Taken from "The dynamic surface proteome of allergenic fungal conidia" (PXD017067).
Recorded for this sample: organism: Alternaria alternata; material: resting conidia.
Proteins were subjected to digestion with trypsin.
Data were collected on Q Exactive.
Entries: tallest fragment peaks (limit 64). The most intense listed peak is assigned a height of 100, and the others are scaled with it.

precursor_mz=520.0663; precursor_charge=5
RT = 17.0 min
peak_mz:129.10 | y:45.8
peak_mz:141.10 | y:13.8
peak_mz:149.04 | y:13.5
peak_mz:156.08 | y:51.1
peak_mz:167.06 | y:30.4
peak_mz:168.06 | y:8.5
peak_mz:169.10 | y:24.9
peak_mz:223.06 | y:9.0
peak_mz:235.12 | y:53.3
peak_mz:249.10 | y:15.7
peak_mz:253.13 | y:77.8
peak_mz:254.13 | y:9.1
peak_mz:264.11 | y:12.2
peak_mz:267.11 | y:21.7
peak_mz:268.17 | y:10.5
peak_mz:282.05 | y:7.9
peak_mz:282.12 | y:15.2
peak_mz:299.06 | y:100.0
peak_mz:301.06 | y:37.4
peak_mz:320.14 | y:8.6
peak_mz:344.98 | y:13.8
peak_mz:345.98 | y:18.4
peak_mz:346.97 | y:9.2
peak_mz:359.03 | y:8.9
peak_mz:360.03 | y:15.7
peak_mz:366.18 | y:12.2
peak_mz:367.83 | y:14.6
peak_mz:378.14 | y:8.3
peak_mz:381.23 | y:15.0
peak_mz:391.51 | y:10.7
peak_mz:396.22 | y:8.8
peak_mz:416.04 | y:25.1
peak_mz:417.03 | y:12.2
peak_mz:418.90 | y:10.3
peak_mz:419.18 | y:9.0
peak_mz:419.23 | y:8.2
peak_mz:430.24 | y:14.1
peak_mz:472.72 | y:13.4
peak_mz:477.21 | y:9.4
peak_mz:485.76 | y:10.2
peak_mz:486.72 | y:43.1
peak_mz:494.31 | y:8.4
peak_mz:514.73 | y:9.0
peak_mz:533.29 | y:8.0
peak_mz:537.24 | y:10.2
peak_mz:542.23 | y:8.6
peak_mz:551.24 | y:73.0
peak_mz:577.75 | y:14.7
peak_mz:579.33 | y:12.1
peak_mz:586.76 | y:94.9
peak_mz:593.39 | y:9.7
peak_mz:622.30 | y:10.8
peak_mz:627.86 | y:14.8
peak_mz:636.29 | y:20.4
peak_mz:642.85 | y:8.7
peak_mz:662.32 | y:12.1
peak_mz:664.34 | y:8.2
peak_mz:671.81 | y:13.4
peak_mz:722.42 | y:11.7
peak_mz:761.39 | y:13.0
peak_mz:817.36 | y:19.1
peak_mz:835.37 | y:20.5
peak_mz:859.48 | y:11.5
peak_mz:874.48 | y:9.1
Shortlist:
- SGHHDTTVHEAVAPAVQHEVIKPH [0.99]
Mods: none; Monoisotopic mass: 2595.2942 Da; Error: +0.3 ppm; Share of listed intensity explained: 62%; Source protein: Allergen (AA0117_g257, A0A177DTM5); Location: 15-38; Neutral mass: 2595.295 Da; Stretches of unproven order: S1-H3, D5-V8, A15-Q17, E19-V20
Matched peaks: 586.76 is b11^2+ | 253.13 is y2 | 551.24 is b10^2+ | 235.12 is y2-18 | 156.08 is y1 | 486.72 is b9^2+ | 169.10 is int. AP | 267.11 is int. HE | 835.37 is b8 | 636.29 is b12^2+ | 817.36 is b8-18 | 249.10 is int. HE-18 | 282.12 is b3 | 381.23 is y3 | 627.86 is y11^2+ | 577.75 is b11-18^2+ | 367.83 is b10^3+ | 430.24 is y7^2+ | 141.10 is int. AP-28 | 671.81 is b13^2+ | 366.18 is int. VHE | 264.11 is b3-18 | 579.33 is y10^2+ | 662.32 is int. PAVQHE | 722.42 is y6 | 859.48 is y7 | 391.51 is b11^3+ | 268.17 is int. VAP | 418.90 is y11^3+ | 485.76 is y8-17^2+ | 419.18 is b4 | 396.22 is int. PAVQ | 542.23 is b10-18^2+ | 494.31 is y4 | 533.29 is int. PAVQH